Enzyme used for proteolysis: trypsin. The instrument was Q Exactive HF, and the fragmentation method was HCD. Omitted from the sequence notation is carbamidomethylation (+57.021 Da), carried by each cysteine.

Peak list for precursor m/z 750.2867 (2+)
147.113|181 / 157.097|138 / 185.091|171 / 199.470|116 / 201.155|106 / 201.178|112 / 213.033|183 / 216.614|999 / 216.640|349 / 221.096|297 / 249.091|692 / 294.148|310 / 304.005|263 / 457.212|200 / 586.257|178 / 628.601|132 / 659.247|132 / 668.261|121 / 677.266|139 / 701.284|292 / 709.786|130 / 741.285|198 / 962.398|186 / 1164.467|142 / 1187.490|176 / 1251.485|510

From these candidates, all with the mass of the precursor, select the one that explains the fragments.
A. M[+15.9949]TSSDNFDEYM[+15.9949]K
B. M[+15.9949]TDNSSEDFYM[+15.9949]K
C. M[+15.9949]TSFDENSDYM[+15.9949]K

Choice A (M[+15.9949]TSSDNFDEYM[+15.9949]K). Matched ions (b and y): 9 for A, 5 for B and 6 for C.

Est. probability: 99%
Fragment assignments: 147.11 (y1) | 185.09 (b2-CH4SO) | 221.10 (a2) | 249.09 (b2) | 294.15 (y2) | 457.21 (y3) | 586.26 (y4) | 668.26 (y11-NH3^2) | 701.28 (y5) | 741.29 (precursor-H2O^2) | 962.40 (y7) | 1164.47 (y9) | 1187.49 (y10-CH4SO) | 1251.49 (y10)